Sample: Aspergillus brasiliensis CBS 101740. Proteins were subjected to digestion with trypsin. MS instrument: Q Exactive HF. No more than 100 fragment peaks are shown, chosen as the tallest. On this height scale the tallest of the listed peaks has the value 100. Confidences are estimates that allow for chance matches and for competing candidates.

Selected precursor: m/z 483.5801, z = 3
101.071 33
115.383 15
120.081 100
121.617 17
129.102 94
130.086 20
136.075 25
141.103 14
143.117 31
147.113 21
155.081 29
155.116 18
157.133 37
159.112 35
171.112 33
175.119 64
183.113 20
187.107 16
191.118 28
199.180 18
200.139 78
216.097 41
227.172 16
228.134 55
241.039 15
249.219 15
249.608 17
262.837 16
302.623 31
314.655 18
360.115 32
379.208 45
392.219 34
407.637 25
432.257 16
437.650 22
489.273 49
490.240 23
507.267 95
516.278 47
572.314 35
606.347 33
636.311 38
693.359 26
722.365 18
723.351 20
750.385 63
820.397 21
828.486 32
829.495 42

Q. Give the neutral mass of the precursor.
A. 1447.718 Da, the result of (m/z minus 1.00728) times 3.

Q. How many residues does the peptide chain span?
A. 14 residues.

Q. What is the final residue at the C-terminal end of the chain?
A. R, that is, arginine.

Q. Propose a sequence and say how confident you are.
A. NLSQQGAGSVQGFR, 0.99

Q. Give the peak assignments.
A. imm. Q 101.071 | imm. F 120.081 | y1 175.119 | a2 200.139 | int(AGS) 216.097 | b2 228.134 | y3 379.208 | y4-NH3 490.240 | y4 507.267 | y6 693.359 | y7 750.385

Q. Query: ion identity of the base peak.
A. The ion imm. F accounts for m/z 120.081: the immonium ion of phenylalanine.

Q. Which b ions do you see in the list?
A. b2.

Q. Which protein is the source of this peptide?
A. Uncharacterized protein (ASPBRDRAFT_119451, A0A1L9USW0), residues 326 to 339.